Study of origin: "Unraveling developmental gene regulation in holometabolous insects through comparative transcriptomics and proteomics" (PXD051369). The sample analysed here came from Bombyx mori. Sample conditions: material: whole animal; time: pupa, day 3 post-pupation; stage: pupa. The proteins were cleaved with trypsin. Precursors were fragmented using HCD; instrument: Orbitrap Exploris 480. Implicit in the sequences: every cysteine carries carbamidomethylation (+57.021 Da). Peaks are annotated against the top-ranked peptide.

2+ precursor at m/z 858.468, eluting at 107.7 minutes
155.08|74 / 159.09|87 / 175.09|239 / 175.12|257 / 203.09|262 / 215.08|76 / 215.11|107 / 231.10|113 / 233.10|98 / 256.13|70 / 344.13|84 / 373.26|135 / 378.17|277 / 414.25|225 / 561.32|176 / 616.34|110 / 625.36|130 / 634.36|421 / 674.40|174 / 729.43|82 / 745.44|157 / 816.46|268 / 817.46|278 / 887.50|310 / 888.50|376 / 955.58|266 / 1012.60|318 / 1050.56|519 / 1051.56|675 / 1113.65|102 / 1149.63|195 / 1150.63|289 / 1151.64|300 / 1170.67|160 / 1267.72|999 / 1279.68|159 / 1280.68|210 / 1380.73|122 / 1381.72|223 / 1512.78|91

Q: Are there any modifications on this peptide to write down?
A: No reportable modification.

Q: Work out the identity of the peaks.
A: 175.12 (y1 +R); 414.25 (y4 +PAA); 561.32 (y5 +F); 674.40 (y6 +L); 745.44 (y7 +A); 955.58 (y9 +PL); 1012.60 (y10 +G); 1113.65 (y11 +T); 1170.67 (y12 +G); 1267.72 (y13 +P); 634.36 (y13(2+)); 378.17 (b3 +VDY); 625.36 (y13-H2O(2+)); 1381.72 (b14-H2O); 155.08 (internal-PG); 256.13 (internal-PGT)

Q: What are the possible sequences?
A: VDYAPGTGPLALFPAAR
Match probability: 90%
Likely co-fragmented peptide: AMMTEVYASIQDVVR, 2+, precursor 856.92. Ions: 203.09 (b2); 373.26 (y3); 616.34 (y5); 729.43 (y6); 816.46 (y7); 887.50 (y8); 1050.56 (y9); 1149.63 (y10)